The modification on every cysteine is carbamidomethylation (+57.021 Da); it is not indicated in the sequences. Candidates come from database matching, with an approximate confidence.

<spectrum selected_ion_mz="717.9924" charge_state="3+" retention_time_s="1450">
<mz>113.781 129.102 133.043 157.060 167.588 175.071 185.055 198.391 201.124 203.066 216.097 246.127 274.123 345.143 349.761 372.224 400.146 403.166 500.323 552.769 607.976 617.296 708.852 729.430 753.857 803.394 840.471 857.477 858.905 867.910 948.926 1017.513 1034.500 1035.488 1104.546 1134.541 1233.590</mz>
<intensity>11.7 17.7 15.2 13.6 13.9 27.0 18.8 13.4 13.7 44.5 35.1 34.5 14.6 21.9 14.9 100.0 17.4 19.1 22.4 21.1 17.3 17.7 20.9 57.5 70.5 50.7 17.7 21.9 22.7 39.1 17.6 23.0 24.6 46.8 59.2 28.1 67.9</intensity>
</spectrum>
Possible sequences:
* DSSQEVCIESCQGTAKPQK (prob. 99%)
Formula: C85H142N26O35S2
Intensity explained: 77%
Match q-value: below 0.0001
Precursor neutral mass: 2150.955 Da
Stretches of unproven order: D1-S2, S3-Q4, C7-I8, G13-A15, P17-K19
Matched peaks: {"372.224": "y3", "500.323": "y4", "729.430": "y7", "857.477": "y8", "1017.513": "y9", "1104.546": "y10", "552.769": "y10²⁺", "1233.590": "y11", "617.296": "y11²⁺", "753.857": "y13²⁺", "803.394": "y14²⁺", "867.910": "y15²⁺", "203.066": "b2", "129.102": "y1-H2O", "858.905": "y15-H2O²⁺", "185.055": "b2-H2O", "400.146": "b4-H2O", "175.071": "a2", "216.097": "int(SQ)", "246.127": "int(CI-CO)", "274.123": "int(CI)", "345.143": "int(SQE)", "403.166": "int(CIE)", "133.043": "immonium C(cam)"}

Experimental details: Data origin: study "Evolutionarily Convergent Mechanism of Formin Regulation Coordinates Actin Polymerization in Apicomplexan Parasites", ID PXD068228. The sample comes from Toxoplasma gondii ME49. Recorded for this sample: strain: ME49; extract: in-gel tryptic digest. Digestion protease: trypsin. Run on Orbitrap Eclipse.